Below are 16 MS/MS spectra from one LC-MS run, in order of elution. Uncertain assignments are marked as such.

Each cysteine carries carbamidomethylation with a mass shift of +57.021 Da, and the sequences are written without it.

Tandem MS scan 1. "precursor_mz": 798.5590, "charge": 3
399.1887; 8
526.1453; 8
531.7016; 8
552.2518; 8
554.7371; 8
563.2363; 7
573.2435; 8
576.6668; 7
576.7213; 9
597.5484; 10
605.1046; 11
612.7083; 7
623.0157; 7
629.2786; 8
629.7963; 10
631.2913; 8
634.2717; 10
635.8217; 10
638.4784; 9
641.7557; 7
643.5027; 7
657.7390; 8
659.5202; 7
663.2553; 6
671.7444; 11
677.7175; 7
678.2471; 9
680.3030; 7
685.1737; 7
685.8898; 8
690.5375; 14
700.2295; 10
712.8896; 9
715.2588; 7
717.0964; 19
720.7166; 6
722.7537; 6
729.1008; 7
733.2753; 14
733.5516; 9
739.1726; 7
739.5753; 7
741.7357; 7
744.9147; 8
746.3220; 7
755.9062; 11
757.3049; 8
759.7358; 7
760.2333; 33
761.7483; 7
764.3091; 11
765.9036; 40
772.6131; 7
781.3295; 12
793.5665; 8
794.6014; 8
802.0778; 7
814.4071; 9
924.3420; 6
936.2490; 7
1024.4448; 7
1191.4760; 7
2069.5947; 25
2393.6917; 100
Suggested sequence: no peptide assigned
Precursor neutral mass: 2392.655 Da

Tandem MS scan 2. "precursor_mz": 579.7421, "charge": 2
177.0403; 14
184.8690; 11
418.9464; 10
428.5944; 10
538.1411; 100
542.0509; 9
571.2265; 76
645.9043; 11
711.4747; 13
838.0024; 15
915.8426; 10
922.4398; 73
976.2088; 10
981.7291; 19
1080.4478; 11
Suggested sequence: no confident match
Precursor neutral mass: 1157.470 Da

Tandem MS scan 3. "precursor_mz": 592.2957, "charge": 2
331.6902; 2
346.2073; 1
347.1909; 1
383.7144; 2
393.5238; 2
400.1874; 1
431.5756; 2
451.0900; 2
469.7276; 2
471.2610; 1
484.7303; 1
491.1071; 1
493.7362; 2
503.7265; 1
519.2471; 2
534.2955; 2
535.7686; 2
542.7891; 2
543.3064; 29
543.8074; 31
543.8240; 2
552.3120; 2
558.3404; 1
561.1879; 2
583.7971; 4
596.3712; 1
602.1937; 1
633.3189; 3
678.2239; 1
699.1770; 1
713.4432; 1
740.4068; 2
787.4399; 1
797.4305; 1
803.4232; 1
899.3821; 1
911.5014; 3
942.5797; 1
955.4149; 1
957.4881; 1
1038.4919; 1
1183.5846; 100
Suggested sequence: RKVS(+79.97)SAEGAAK
Certainty: 0.75
Precursor neutral mass: 1182.577 Da
Peak assignments: y4 at 346.2073 | b10^2+ at 519.2471 | p-H3PO4^2+ at 543.3064 | p-H3PO4^2+ iso1 at 543.8074 | y7 at 633.3189 | b7-H3PO4 at 740.4068 | b8-H3PO4 at 797.4305 | y9 at 899.3821 | p at 1183.5846

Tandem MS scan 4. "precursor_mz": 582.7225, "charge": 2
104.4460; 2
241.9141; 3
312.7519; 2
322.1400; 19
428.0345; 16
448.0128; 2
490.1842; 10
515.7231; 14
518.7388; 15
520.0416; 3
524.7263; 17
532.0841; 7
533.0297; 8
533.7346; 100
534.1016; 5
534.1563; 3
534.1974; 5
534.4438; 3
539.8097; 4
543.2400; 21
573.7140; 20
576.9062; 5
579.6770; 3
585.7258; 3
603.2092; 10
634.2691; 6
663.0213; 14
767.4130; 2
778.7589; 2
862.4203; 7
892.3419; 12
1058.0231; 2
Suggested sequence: unassigned
Precursor neutral mass: 1163.430 Da

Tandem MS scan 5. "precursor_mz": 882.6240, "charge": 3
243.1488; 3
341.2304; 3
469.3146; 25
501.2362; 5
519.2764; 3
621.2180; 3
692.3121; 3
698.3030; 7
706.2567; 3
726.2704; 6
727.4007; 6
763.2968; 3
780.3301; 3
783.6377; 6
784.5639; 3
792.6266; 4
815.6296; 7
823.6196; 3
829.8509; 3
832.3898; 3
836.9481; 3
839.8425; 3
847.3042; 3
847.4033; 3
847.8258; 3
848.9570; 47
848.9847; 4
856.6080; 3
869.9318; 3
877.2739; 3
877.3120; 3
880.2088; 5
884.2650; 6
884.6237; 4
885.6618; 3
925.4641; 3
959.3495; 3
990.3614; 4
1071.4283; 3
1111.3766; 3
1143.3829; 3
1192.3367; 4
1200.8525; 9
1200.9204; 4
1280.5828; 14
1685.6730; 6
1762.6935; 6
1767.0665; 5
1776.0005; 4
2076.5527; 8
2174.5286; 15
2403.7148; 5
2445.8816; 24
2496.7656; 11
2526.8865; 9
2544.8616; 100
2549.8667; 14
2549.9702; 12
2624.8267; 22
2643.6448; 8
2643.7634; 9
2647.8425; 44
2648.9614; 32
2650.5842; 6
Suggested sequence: no peptide assigned
Precursor neutral mass: 2644.850 Da

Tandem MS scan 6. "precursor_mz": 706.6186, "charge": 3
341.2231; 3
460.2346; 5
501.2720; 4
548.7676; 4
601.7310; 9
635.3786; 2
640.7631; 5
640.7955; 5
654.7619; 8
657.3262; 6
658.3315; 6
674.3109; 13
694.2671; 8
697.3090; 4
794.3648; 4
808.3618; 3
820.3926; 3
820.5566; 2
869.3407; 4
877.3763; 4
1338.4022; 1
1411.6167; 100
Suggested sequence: unknown
Precursor neutral mass: 2116.834 Da

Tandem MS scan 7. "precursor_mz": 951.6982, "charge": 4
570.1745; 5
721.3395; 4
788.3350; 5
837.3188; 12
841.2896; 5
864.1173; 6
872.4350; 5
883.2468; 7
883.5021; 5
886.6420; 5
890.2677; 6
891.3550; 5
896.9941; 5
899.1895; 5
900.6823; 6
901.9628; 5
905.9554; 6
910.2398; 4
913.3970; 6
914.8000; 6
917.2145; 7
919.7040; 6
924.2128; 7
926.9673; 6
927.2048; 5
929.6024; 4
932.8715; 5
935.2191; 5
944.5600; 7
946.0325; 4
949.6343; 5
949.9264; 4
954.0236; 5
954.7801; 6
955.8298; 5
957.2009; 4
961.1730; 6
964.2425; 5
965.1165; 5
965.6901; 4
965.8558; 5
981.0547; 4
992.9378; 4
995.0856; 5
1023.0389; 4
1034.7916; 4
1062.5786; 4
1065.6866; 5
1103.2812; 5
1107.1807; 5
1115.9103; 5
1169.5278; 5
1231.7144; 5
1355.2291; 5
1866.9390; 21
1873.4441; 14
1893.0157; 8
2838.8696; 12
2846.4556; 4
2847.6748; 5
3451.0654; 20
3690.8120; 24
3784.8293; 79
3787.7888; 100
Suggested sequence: not identified
Precursor neutral mass: 3802.764 Da

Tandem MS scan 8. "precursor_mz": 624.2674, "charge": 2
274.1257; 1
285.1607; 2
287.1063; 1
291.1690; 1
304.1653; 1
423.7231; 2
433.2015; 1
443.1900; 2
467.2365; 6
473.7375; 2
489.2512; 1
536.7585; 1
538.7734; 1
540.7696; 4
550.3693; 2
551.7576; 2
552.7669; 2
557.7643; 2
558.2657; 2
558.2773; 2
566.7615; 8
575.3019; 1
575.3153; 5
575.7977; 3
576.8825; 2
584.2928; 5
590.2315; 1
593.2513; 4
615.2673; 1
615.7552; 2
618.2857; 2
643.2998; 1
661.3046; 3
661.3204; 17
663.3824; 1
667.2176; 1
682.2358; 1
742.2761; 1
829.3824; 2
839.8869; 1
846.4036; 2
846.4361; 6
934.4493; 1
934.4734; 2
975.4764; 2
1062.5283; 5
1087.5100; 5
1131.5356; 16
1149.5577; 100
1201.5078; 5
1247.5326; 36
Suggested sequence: CEKRSS(+79.97)SWK
Certainty: 0.25
Alternative assignments: CEKRSSS(+79.97)WK (0.15)
Same sequence; the site is what is uncertain.
Precursor neutral mass: 1246.520 Da
Peak assignments (best match): y4-H3PO4 at 489.2512 | p-H2O^2+ at 615.2673 | p-NH3^2+ at 615.7552 | b5-H2O at 643.2998 | b5 at 661.3046 | y8 at 1087.5100

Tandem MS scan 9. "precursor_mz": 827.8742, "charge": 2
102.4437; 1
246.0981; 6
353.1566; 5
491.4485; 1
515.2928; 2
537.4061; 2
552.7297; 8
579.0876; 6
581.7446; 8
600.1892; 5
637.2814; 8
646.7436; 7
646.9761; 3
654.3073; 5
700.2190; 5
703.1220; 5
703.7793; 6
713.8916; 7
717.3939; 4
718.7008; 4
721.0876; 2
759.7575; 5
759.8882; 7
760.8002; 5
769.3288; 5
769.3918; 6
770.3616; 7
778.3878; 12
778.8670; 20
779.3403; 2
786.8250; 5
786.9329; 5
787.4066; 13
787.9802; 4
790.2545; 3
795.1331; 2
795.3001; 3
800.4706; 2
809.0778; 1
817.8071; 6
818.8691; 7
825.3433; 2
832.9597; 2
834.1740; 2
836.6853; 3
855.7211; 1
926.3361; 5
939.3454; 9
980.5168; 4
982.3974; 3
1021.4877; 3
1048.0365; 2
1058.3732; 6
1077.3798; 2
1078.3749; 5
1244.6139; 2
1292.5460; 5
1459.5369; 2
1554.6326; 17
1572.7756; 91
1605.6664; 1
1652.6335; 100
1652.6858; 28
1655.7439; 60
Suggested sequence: no peptide assigned
Precursor neutral mass: 1653.734 Da

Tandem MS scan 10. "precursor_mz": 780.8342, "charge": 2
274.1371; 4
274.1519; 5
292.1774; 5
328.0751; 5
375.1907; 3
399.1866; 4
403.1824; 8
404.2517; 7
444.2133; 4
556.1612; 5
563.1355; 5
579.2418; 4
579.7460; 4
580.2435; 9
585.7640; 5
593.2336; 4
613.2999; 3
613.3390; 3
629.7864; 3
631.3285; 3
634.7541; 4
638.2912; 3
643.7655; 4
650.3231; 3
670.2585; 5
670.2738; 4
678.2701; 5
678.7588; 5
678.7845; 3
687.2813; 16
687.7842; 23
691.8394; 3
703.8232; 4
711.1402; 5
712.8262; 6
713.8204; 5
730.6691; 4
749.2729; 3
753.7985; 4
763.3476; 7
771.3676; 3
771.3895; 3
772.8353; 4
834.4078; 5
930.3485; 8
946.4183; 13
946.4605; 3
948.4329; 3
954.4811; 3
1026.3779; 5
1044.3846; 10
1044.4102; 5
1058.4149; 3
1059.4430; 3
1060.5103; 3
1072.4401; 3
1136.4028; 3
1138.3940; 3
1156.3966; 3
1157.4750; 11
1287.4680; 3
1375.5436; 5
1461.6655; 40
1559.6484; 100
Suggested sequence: none found
Precursor neutral mass: 1559.654 Da

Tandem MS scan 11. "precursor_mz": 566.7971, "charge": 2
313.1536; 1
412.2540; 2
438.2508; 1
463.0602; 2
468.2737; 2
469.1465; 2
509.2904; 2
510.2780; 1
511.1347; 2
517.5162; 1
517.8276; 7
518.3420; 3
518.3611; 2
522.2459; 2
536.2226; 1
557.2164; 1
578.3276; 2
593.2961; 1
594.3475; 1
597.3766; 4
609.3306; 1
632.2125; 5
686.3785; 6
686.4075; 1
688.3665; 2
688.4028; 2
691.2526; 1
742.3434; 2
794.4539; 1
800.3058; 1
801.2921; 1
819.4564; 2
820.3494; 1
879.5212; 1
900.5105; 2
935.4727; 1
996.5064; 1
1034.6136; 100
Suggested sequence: VVELRPPS(+79.97)R
Certainty: 0.90
Monoisotopic mass: 1131.5802 Da; Intensity explained: 6%; From protein: PHD and RING finger domain-containing protein 1 (PHRF1, Q9P1Y6); Organism: Homo sapiens; Precursor neutral mass: 1131.580 Da
Peak assignments: y4-H3PO4 at 438.2508 | y8-H3PO4^2+ at 468.2737 | y4 at 536.2226 | y5-H3PO4 at 594.3475 | b5 at 597.3766

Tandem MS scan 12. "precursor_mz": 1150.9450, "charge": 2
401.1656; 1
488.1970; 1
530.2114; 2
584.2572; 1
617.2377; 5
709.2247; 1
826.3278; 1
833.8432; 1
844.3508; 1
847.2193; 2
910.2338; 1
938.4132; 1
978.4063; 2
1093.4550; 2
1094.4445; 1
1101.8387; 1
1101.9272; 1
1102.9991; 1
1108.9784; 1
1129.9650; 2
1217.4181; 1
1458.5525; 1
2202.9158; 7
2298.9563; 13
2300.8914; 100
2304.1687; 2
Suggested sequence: no reliable match
Precursor neutral mass: 2299.875 Da

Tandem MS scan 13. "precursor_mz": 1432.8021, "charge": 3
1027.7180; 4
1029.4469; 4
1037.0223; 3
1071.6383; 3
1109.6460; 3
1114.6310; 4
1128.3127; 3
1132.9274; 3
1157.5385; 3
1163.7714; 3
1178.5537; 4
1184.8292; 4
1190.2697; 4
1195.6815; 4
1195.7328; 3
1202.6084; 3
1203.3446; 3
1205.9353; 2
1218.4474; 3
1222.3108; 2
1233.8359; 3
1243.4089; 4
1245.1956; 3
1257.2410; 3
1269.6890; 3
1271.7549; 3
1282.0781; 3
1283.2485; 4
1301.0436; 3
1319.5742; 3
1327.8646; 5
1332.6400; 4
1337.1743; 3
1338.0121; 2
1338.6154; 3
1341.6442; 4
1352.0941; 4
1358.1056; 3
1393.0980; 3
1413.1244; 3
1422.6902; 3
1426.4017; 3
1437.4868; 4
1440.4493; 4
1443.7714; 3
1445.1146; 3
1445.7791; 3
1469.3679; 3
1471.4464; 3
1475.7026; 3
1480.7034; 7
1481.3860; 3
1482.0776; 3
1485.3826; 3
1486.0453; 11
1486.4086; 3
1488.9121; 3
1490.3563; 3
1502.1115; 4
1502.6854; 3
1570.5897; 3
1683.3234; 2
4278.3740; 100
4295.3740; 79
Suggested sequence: no reliable match
Precursor neutral mass: 4295.384 Da

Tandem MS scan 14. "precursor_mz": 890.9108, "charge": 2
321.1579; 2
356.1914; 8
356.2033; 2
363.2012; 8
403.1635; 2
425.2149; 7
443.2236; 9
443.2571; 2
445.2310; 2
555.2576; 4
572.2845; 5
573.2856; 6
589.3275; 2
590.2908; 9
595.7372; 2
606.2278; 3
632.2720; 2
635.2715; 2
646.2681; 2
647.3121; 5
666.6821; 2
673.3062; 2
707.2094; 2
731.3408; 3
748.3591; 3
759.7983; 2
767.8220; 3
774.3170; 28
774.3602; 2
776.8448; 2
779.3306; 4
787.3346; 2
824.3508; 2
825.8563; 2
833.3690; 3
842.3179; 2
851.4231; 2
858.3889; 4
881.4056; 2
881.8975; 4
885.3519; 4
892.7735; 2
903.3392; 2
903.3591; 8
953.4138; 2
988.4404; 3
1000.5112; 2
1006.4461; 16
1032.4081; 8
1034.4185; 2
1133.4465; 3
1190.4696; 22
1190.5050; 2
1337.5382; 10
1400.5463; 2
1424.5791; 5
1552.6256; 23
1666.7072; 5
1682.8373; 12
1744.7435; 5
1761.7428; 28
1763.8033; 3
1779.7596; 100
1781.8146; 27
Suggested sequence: no peptide assigned
Precursor neutral mass: 1779.807 Da

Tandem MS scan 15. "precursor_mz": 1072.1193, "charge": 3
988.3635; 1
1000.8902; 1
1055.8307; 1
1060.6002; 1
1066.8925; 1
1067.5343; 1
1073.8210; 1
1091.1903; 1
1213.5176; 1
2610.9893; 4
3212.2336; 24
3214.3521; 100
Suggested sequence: no peptide assigned
Precursor neutral mass: 3213.336 Da

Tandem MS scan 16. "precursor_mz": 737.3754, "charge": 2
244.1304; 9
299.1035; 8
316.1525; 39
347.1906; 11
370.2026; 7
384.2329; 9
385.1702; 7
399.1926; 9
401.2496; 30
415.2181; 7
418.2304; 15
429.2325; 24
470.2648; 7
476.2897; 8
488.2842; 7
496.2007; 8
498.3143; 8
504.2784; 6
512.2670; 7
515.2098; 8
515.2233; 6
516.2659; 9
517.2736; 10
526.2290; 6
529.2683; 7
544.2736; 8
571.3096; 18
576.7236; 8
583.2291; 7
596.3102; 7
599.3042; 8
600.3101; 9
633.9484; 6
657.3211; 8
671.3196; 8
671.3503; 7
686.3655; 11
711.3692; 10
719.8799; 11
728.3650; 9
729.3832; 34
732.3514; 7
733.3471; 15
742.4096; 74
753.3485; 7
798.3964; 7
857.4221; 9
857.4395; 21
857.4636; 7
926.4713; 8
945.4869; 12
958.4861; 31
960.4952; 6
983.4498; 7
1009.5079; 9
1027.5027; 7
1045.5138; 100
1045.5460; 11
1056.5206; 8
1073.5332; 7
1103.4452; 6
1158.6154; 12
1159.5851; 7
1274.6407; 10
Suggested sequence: unknown
Precursor neutral mass: 1472.736 Da

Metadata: Source species: Homo sapiens. Protease for the digest: trypsin.